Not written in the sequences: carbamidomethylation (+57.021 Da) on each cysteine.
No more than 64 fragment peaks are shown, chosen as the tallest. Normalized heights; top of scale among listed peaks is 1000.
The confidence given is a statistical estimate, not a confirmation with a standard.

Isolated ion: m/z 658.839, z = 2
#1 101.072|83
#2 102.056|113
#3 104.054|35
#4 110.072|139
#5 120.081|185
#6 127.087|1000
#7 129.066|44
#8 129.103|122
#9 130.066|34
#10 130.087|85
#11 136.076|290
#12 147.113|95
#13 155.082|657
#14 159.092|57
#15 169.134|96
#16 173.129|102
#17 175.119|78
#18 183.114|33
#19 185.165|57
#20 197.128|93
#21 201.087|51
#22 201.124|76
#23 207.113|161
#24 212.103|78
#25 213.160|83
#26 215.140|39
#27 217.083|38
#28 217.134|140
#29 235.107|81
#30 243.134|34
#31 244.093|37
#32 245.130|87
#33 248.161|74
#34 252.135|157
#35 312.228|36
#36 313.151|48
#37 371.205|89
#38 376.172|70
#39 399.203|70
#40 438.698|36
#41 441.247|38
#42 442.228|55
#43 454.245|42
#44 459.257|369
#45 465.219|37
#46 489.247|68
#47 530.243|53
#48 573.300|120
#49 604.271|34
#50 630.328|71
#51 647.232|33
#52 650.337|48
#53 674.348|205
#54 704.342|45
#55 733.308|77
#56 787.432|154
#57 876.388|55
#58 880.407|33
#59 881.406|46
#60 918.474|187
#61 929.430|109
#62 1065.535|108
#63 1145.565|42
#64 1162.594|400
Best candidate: GPPFMITNPNTK 99%
Modified residues: none; Elemental formula: C59H93N15O17S; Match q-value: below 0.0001; Neutral mass: 1315.663 Da
Identified fragments:
147.113	y1
248.161	y2
459.257	y4
573.300	y5
674.348	y6
787.432	y7
918.474	y8
1065.535	y9
1162.594	y10
630.328	y11++
155.082	b2
252.135	b3
399.203	b4
530.243	b5
129.103	y1-H2O
130.087	y1-NH3
441.247	y4-H2O
442.228	y4-NH3
1145.565	y10-NH3
127.087	a2
197.128	IT-H2O internal
212.103	NP internal
215.140	IT internal
217.134	PF-CO internal
245.130	PF internal
313.151	TNP internal
376.172	PFM internal
704.342	PFMITN internal
104.054	M immonium
120.081	F immonium

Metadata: The enzyme used for digestion was trypsin. The peptide ions were fragmented by HCD.